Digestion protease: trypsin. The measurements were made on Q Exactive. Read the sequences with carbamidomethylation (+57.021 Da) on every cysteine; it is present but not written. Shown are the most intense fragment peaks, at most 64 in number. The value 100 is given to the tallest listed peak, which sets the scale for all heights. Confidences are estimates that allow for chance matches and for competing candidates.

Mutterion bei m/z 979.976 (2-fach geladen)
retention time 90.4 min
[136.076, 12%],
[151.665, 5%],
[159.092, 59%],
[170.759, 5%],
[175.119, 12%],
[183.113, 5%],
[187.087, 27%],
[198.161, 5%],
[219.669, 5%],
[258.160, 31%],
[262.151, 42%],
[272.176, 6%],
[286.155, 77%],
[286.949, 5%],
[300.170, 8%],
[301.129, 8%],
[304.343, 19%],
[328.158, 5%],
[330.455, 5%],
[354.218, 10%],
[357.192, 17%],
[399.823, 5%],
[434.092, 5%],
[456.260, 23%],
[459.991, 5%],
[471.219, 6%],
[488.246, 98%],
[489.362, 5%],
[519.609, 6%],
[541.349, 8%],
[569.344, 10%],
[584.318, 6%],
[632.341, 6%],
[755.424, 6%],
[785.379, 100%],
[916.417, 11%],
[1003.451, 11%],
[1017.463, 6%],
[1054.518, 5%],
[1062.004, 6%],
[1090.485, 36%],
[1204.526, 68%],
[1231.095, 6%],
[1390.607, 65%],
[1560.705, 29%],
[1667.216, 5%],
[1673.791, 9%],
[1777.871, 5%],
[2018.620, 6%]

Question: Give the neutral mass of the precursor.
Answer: Applying (m/z − 1.00728) × 2 yields 1957.937 Da.

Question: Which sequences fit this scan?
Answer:
  VWLGLWNSSMPAEPESR 99%

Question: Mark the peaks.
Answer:
175.119: y1
262.151: y2
488.246: y4
785.379: y7
916.417: y8
1003.451: y9
1090.485: y10
1204.526: y11
1390.607: y12
1560.705: y14
1673.791: y15
286.155: b2
456.260: b4
569.344: b5
755.424: b6
471.219: y4-NH3
258.160: a2
541.349: a5
272.176: internal WL-CO
300.170: internal WL
301.129: internal WN
357.192: internal WLG
159.092: W immonium

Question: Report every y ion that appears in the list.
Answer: y1, y2, y4, y7, y8, y9, y10, y11, y12, y14 and y15.

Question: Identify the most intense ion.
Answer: The ion at m/z 785.379 is y7, corresponding to the last 7 residues (PAEPESR), charge 1+.

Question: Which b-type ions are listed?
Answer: b2, b4, b5 and b6.

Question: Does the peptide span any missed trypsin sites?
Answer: None were missed.